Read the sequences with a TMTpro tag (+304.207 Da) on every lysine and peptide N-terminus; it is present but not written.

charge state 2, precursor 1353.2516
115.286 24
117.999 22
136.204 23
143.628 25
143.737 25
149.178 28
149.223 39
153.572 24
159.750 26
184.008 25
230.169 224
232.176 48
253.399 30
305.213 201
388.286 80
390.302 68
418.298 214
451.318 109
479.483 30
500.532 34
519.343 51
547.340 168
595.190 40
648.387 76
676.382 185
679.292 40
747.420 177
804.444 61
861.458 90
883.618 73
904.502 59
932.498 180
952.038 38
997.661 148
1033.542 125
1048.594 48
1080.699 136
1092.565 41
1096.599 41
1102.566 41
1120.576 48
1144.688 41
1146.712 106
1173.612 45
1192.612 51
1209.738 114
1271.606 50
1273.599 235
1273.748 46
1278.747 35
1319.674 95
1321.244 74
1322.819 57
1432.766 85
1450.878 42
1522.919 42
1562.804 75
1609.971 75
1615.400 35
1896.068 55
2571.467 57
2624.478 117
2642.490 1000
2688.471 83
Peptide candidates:
- LEEAGGATSAQIEM[+15.9949]NKK, 99%
Chemical formula: C97[13C]21H200N24[15N]6O38S
Monoisotopic mass: 2704.4887 Da
Backbone bonds with an ion: 15 of 16
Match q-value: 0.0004
Stretches of unproven order: A10-Q11
Peaks accounted for:
451.318,y1
883.618,y2
997.661,y3
1144.688,y4
1273.748,y5
418.298,b1
547.340,b2
676.382,b3
747.420,b4
804.444,b5
861.458,b6
932.498,b7
1033.542,b8
1120.576,b9
1319.674,b11
1432.766,b12
1080.699,y4-CH4SO
1209.738,y5-CH4SO
1322.819,y6-CH4SO
1450.878,y7-CH4SO
1102.566,b9-H2O
1173.612,b10-H2O
390.302,a1
519.343,a2
648.387,a3
904.502,a7
1321.244,prec-CH4SO²⁺
305.213,whole tag

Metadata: Sample: Mus musculus. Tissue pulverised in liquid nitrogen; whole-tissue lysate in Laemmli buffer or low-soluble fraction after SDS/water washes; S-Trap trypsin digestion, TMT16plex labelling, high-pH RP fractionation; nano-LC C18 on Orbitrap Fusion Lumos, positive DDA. Sample details: strain: C57BL/6J; genotype: wild type; mixed in run: ages 6, 15, 24 and 30 months. Protein digestion was performed with trypsin. The instrument in this experiment was Orbitrap Fusion Lumos.